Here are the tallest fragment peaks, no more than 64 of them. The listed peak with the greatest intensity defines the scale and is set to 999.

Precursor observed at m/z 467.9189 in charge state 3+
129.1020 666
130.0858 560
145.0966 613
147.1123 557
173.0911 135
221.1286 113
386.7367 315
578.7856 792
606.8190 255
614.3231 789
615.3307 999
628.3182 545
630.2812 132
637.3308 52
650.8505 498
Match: TAADRDGLREAVK [good, 90%]
Modified residues: none; Calculated mass: 1400.7372 Da; Mass error: -1.7 ppm; Intensity explained: 86%; Bond coverage: 5 of 12; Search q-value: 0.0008; Taxon: Pseudomonas putida; Measured neutral mass: 1400.735 Da; Order not fixed by the main ion series: A3-D6, G7-A11
Labelled peaks: 147.1123 -> y1, 386.7367 -> y7(2+), 615.3307 -> y11(2+), 650.8505 -> y12(2+), 173.0911 -> b2, 630.2812 -> b6, 578.7856 -> b11(2+), 628.3182 -> b12(2+), 129.1020 -> y1-18, 130.0858 -> y1-17, 606.8190 -> y11-17(2+), 145.0966 -> a2

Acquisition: Species of origin: Pseudomonas putida KT2440. The sample: strain: PaW85 (KT2440 isogenic); material: whole cells; genotype: wild type; medium: M9 glucose + casamino acids; time: mid-log phase. Digestion was done with trypsin. The data come from LTQ Orbitrap XL.